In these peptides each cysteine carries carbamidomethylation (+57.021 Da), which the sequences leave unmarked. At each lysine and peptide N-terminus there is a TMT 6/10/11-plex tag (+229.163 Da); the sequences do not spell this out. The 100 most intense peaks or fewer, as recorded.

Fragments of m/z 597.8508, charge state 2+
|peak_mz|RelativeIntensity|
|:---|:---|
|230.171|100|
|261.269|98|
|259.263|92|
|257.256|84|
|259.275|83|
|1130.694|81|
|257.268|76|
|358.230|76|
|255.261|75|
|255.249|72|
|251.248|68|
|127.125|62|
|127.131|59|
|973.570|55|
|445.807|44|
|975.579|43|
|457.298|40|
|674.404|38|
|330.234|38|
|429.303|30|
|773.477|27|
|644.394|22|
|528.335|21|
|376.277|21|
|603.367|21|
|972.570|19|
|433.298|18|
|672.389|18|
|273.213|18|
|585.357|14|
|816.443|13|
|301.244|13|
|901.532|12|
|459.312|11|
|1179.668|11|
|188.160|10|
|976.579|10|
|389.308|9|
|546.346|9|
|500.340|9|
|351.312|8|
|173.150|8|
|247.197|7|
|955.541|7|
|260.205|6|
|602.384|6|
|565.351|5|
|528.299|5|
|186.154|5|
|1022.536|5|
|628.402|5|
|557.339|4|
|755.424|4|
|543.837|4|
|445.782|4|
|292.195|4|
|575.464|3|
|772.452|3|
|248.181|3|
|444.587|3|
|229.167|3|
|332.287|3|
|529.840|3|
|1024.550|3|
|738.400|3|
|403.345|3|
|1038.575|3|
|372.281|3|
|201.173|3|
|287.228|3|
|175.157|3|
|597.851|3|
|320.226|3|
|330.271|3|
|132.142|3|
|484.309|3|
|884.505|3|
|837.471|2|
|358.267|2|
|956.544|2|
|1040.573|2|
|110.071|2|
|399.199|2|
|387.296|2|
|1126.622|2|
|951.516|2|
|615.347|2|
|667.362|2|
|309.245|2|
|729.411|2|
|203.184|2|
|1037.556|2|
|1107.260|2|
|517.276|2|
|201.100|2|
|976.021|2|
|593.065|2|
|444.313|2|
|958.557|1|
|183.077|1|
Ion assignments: 230.171 (whole tag), 358.230 (b1), 127.125 (reporter), 127.131 (reporter), 457.298 (b2), 674.404 (y5-CH4SO), 330.234 (a1), 429.303 (a2), 773.477 (y6-CH4SO), 644.394 (a5), 528.335 (b3), 376.277 (y1), 603.367 (y4-CH4SO), 672.389 (b5), 585.357 (b4), 459.312 (y2-CH4SO), 546.346 (y3-CH4SO), 500.340 (a3), 755.424 (b6-CH4SO), 738.400 (y5), 597.851 (p^2), 837.471 (y6), 358.267 (y1-H2O), 667.362 (y4)
Match: QVAGSM[+15.9949]K - 0.98
Modifications: oxidation on M6
Chemical formula: C45[13C]8H93N11[15N]2O15S
Error: +2.2 ppm
Matched intensity: 35%
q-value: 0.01
Protein's organism: Mytilus galloprovincialis
Observed mass: 1193.687 Da

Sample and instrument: The sample is from Mytilus galloprovincialis. Sample details: material: oocytes; multiplexed conditions: seawater control, DMSO 1.5 M, ethylene glycol 1.5 M, each cryoprotectant with flash freezing or monitored slow freezing; fraction: 6. Digestion was done with trypsin. Instrument = LTQ Orbitrap Elite.